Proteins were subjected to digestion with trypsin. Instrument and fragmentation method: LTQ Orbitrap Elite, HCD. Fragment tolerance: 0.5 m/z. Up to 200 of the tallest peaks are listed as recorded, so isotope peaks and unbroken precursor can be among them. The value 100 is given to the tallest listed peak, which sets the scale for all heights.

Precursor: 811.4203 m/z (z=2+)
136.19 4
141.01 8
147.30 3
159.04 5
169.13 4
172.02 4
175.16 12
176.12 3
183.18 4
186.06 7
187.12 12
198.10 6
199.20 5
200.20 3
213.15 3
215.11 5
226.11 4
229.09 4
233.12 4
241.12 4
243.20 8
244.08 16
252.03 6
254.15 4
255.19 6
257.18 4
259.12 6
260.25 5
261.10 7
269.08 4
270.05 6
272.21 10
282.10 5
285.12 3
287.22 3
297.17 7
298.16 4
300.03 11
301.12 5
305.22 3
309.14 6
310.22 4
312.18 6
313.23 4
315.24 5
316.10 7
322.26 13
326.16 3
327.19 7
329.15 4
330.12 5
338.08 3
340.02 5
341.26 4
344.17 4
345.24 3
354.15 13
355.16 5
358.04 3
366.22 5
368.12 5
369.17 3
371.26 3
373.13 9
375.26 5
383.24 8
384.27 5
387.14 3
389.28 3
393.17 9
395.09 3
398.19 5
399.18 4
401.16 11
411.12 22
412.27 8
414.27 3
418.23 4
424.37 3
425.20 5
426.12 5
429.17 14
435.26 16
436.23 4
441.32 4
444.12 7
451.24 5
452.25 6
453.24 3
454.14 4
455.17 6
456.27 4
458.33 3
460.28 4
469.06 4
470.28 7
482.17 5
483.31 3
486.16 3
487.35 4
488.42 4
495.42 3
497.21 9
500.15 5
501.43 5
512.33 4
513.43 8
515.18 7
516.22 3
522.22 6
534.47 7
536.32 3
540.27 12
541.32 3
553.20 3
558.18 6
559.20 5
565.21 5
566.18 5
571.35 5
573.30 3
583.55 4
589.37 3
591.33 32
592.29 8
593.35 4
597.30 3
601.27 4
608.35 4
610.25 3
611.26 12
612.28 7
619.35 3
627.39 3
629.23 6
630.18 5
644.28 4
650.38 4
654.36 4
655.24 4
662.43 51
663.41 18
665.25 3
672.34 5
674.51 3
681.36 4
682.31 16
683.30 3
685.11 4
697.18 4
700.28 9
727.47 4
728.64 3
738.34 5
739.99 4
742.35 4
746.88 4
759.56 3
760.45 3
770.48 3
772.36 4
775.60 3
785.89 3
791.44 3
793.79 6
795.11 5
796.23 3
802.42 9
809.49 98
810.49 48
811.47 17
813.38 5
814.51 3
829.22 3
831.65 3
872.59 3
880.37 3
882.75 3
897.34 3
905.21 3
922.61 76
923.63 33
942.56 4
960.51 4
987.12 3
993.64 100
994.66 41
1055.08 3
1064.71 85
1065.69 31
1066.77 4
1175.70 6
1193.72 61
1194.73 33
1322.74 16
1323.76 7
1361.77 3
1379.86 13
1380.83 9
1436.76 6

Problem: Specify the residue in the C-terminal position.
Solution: That is arginine (R).

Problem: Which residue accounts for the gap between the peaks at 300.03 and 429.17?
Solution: A residue mass of 129.04, that of glutamate (E), matches the observed gap of 129.14.

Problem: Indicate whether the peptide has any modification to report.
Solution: Negative.

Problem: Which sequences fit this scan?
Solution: GGAGGEEAALFAGVLFR (confidence 0.99)

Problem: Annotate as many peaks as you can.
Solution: 175.16 (y1) | 322.26 (y2) | 435.26 (y3) | 534.47 (y4) | 591.33 (y5) | 662.43 (y6) | 922.61 (y8) | 993.64 (y9) | 497.21 (y9^2+) | 1064.71 (y10) | 1193.72 (y11) | 1322.74 (y12) | 1379.86 (y13) | 1436.76 (y14) | 186.06 (b3) | 243.20 (b4) | 300.03 (b5) | 429.17 (b6) | 558.18 (b7) | 629.23 (b8) | 700.28 (b9) | 960.51 (b11) | 305.22 (y2-NH3) | 1175.70 (y11-H2O) | 1361.77 (y13-H2O) | 411.12 (b6-H2O) | 540.27 (b7-H2O) | 611.26 (b8-H2O) | 682.31 (b9-H2O) | 215.11 (a4) | 272.21 (a5) | 401.16 (a6) | 802.42 (precursor-H2O^2+) | 412.27 (b6-H2O isotope) | 436.23 (y3 isotope) | 541.32 (b7-H2O isotope) | 592.29 (y5 isotope) | 663.41 (y6 isotope) | 683.30 (b9-H2O isotope) | 923.63 (y8 isotope) | 994.66 (y9 isotope) | 1065.69 (y10 isotope) | 1194.73 (y11 isotope) | 1323.76 (y12 isotope) | 1380.83 (y13 isotope)

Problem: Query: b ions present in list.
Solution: b3, b4, b5, b6, b7, b8, b9 and b11.

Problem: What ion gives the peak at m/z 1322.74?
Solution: The peak at m/z 1322.74 is assigned to y12, which represents the last 12 residues (EEAALFAGVLFR), charge 1+.

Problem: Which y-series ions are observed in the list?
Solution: y1, y2, y3, y4, y5, y6, y8, y9, y10, y11, y12, y13 and y14.